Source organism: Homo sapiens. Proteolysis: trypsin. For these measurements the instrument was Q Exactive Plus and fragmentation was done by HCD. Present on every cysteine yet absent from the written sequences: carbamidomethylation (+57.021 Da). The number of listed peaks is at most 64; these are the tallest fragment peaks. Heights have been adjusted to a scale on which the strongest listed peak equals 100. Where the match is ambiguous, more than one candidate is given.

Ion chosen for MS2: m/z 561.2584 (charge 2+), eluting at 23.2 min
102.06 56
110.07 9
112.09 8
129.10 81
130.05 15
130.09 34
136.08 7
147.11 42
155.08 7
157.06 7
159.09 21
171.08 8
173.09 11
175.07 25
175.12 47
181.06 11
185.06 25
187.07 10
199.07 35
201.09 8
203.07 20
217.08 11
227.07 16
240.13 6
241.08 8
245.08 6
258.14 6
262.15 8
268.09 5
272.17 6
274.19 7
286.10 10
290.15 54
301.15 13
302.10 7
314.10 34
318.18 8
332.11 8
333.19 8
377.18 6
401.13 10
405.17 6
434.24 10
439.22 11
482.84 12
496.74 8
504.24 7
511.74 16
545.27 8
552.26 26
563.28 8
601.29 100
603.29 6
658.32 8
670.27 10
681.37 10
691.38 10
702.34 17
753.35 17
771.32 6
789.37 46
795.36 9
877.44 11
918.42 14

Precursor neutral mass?
The m/z less the proton mass (1.00728), all multiplied by 2, is 1120.502 Da.

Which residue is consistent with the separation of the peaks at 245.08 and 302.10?
Spacing 57.02 -> glycine (G), residue mass 57.02.

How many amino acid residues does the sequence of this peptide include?
The peptide is 9 residues long.

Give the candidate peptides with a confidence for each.
EDGEKETWK
Reliability: 0.99

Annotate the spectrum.
a1 at 102.06, y1-H2O at 129.10, y1-NH3 at 130.09, y1 at 147.11, imm(W) at 159.09, a2 at 217.08, b2-H2O at 227.07, b2 at 245.08, b3 at 302.10, y2 at 333.19, y3 at 434.24, y7 2+ at 439.22, y8 2+ at 496.74, y4-H2O at 545.27, parent-H2O 2+ at 552.26, y4 at 563.28, b6-H2O at 670.27, y5 at 691.38, b7-H2O at 771.32, y7 at 877.44
Probable co-eluting peptide: DSESTPVDDR (2+, m/z 560.74): y1 at 175.12, b2 at 203.07, y2 at 290.15, b3 at 332.11, y3 at 405.17, y4 at 504.24, y5 at 601.29, y6 at 702.34, y7 at 789.37, y8 at 918.42